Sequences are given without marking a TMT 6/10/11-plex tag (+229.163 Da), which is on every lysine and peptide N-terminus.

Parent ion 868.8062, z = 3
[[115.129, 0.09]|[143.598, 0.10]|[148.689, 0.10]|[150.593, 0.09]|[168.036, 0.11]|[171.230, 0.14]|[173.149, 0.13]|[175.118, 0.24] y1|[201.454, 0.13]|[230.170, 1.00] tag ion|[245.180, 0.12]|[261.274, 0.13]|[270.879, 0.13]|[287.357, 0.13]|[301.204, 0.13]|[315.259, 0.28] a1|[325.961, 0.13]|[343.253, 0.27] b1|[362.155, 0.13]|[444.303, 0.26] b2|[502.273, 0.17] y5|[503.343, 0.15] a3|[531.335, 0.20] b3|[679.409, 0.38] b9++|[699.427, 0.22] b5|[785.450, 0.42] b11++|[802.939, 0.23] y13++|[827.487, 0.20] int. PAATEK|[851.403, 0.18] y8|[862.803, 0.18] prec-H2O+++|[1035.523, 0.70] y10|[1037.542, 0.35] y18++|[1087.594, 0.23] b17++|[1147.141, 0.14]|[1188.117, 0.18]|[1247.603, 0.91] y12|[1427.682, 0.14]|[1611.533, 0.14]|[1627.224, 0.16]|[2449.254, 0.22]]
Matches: {"LTSPAATEKPDLAGYEAQGAR": 0.99}
PTMs: only the fixed ones
Theoretical neutral mass: 2603.3961 Da
Matched intensity: 70%
Bonds covered: 11 of 20
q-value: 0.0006

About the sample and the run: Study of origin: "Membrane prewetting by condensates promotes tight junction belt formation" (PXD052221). The sample derives from Canis lupus familiaris. Sample conditions: strain: MDCK-II. Digestion: trypsin. The mass spectrometer was Orbitrap Fusion Lumos.